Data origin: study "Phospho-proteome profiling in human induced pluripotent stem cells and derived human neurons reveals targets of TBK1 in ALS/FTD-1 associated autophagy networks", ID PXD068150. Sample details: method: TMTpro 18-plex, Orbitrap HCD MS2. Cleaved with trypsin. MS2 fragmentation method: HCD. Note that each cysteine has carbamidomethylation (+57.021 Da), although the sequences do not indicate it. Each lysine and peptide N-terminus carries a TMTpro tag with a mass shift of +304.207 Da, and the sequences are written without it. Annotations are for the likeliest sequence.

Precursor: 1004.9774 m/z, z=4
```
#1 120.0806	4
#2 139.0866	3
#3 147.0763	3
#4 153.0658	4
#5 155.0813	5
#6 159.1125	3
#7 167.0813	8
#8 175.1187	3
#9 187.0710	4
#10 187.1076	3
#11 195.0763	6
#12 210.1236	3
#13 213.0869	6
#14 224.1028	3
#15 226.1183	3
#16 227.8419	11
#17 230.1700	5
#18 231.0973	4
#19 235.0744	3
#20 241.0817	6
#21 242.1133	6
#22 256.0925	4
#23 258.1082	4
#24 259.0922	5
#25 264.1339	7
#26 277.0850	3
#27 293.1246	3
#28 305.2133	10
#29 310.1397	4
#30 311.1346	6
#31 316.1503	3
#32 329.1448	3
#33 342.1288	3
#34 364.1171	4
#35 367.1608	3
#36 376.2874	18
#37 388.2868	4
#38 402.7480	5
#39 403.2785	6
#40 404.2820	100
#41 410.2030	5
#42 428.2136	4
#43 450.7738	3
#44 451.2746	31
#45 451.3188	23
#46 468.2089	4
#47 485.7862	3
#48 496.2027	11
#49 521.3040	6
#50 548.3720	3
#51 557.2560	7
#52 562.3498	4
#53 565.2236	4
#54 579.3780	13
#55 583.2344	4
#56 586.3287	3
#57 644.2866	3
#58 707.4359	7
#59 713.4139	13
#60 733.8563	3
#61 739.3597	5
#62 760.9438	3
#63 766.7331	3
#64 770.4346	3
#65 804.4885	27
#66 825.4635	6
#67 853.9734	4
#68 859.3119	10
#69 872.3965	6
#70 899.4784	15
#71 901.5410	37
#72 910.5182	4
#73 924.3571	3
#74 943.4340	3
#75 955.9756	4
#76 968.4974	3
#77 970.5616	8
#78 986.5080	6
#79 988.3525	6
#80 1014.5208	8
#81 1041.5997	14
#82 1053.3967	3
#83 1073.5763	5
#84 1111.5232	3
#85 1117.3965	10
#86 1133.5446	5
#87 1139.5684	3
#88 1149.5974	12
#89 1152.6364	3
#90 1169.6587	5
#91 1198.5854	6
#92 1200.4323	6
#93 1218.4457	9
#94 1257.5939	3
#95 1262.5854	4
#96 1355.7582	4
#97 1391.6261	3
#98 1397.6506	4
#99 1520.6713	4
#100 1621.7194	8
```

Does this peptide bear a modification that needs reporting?
Yes, it is modified: oxidation on M8 and phosphorylation on S27.

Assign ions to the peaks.
451.3188  y(1)
579.3780  y(2)
707.4359  y(3)
804.4885  y(4)
402.7480  y(4)++
901.5410  y(5)
451.2746  y(5)++
1139.5684  y(7)
1198.5854  y(20)++
404.2820  b(1)
713.4139  b(4)
770.4346  b(5)
899.4784  b(6)
986.5080  b(7)
1133.5446  b(8)
1262.5854  b(9)
1391.6261  b(10)
1520.6713  b(11)
1621.7194  b(12)
562.3498  y(2)-NH3
970.5616  y(6)-H3PO4
485.7862  y(6)-H3PO4++
1041.5997  y(7)-H3PO4
521.3040  y(7)-H3PO4++
1169.6587  y(8)-H3PO4
1355.7582  y(10)-H3PO4
1149.5974  y(20)-H3PO4++
968.4974  b(7)-H2O
376.2874  a(1)
155.0813  internal PG
159.1125  internal SV-CO
187.0710  internal GE
187.1076  internal SV
213.0869  internal PD
224.1028  internal PGS-H2O
226.1183  internal PQ
231.0973  internal ET
235.0744  internal SM[+15.9949]
241.0817  internal EE-H2O
242.1133  internal PGS
259.0922  internal EE
277.0850  internal M[+15.9949]E
310.1397  internal PPD
316.1503  internal SVE
329.1448  internal PGSS
364.1171  internal ESM[+15.9949]
367.1608  internal PPDG
428.2136  internal PGSSV
496.2027  internal PPDGE
557.2560  internal PGSSVE
583.2344  internal PPDGES
305.2133  cleaved tag

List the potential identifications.
VPPDGESM[+15.9949]EEETPGSSVESLDASVQAS[+79.9663]PPQQK
Probability: 99%

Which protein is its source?
Isoform 2 of Myomegalin (PDE4DIP, Q5VU43-2), residues 226 to 257 (not unique: other genes encoding it, 1).

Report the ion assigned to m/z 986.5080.
m/z 986.5080 is b(7): the first 7 residues (VPPDGES), charge 1+.

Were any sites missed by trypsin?
No missed sites.